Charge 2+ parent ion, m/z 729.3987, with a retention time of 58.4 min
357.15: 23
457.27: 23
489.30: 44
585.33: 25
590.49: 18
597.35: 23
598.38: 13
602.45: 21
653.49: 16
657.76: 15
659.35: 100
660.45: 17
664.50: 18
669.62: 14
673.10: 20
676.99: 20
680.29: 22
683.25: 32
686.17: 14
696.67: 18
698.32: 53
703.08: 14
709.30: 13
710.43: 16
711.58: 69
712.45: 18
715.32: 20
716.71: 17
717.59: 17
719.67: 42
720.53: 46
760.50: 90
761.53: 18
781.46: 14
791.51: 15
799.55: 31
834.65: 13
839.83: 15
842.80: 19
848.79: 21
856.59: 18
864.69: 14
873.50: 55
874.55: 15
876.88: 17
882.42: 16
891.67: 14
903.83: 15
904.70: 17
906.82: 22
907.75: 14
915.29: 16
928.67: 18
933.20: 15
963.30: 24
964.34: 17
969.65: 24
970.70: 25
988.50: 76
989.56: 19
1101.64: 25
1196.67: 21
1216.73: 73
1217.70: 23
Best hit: LQDLDLTGLNISR (0.99)
Calculated mass: 1456.7886 Da
Error: -3.9 ppm
Bonds covered: 10 of 12
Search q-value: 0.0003
Neutral mass: 1456.783 Da
Peaks accounted for: 357.15 = b3+, 489.30 = y4+, 585.33 = b5+, 602.45 = y5+, 659.35 = y6+, 660.45 = y6+ isotope, 673.10 = y12++, 680.29 = b6-H2O+, 698.32 = b6+, 720.53 = prec-H2O++, 760.50 = y7+, 761.53 = y7+ isotope, 781.46 = b7-H2O+, 799.55 = b7+, 856.59 = b8+ or y8-NH3+, 873.50 = y8+, 874.55 = y8+ isotope, 969.65 = b9+, 988.50 = y9+, 989.56 = y9+ isotope, 1101.64 = y10+, 1196.67 = b11+, 1216.73 = y11+, 1217.70 = y11+ isotope

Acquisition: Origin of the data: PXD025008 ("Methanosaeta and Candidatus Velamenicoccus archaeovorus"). Proteins were cut into peptides with trypsin. Measured on LTQ Orbitrap Velos (CID). Expect fragment mass errors of up to 0.5 m/z.